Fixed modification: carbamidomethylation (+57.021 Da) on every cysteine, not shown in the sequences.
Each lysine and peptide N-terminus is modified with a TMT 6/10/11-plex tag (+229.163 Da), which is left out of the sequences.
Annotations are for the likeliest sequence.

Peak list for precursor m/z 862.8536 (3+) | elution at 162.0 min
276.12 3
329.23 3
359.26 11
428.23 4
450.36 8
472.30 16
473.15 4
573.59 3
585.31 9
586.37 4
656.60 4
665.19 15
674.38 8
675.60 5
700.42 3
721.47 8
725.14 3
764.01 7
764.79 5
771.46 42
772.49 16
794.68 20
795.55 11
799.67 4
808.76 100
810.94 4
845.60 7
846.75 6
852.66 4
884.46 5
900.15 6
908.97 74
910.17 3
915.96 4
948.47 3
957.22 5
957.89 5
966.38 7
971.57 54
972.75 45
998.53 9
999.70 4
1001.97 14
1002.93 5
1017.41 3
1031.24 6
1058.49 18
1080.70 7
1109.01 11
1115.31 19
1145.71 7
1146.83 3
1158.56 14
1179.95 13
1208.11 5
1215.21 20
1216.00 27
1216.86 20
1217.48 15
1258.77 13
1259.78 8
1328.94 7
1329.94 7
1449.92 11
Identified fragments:
428.23,y4
674.38,y6 +FV
971.57,y9 +PSL
1328.94,y10 +K
665.19,y10++
721.47,y11++ +L
908.97,y14++ +LNF
1001.97,y16++ +AD
1058.49,y17++ +I
359.26,b1 +E
472.30,b2 +L
585.31,b3 +I
771.46,b5 +AD
884.46,b6 +L
998.53,b7 +N
1145.71,b8 +F
1258.77,b9 +L
808.76,b10++ +K
1109.01,b16++
1158.56,b17++ +V
799.67,b10-H2O++
473.15,b2 13C
586.37,b3 13C
772.49,b5 13C
999.70,b7 13C
1146.83,b8 13C
1259.78,b9 13C
Candidates:
#1 ELIADLNFLKPSLFVGVPR (99%)
Theoretical neutral mass: 2585.5351 Da
Error: +1.5 ppm
Matched intensity: 59%
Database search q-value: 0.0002
Source protein: Long chain acyl-CoA synthetase 7 (PAPYR_4193, A0ABQ8UP42)
Measured neutral mass: 2585.539 Da

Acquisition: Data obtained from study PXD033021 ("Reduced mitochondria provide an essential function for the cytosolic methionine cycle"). The specimen is from Paratrimastix pyriformis. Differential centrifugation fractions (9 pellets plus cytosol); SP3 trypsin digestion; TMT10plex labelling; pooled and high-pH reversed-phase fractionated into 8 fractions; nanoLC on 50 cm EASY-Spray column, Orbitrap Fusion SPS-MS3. The sample: material: cells; tmt channels: differential centrifugation subcellular fractions (LOPIT). Proteins were cut into peptides with trypsin. Tandem mass spectra were obtained on Orbitrap Fusion by means of CID fragmentation. Fragment masses are of low resolution, good to about 0.5 m/z.